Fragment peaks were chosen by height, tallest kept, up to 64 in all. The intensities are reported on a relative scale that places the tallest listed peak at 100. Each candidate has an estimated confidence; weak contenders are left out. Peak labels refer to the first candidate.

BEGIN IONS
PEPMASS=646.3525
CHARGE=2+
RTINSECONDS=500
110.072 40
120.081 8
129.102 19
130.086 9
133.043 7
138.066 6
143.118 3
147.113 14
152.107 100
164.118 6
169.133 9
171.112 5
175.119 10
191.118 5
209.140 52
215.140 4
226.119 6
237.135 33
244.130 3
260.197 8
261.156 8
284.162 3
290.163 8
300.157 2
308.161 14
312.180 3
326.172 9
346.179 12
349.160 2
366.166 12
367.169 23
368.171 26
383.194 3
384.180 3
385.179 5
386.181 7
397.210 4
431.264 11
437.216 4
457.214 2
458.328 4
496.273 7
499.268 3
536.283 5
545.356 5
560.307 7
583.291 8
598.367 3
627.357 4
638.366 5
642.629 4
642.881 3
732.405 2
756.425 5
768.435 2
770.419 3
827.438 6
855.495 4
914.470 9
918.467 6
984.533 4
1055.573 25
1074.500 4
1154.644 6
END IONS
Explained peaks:
  147.11 y1
  261.16 y2
  431.26 y4
  560.31 y5
  756.43 y6
  855.50 y7
  984.53 y8
  1055.57 y9
  1154.64 y10
  237.14 b2
  437.22 b4
  536.28 b5
  732.41 b6
  918.47 b8
  129.10 y1-H2O
  130.09 y1-NH3
  244.13 y2-NH3
  290.16 b3-H2O
  209.14 a2
  300.16 VAE internal
  383.19 K[Crotonyl]EG internal
  110.07 immonium H
Suggested sequence: HVAEVK[Crotonyl]EGLNK
ID confidence: firm, 99%
Theoretical neutral mass: 1290.6932 Da
Matched intensity: 42%
Bond coverage: 10 of 10
Species: Escherichia coli
Neutral mass: 1290.690 Da
Residues whose order the peaks leave open: none

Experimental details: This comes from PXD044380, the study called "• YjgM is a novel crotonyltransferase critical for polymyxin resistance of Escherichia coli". The sample originates from Escherichia coli. The sample: material: whole-cell protein; genotype: wild type; extract: crotonyl-lysine peptide enrichment. Digestion: trypsin. Precursors were fragmented using HCD; instrument: Q Exactive.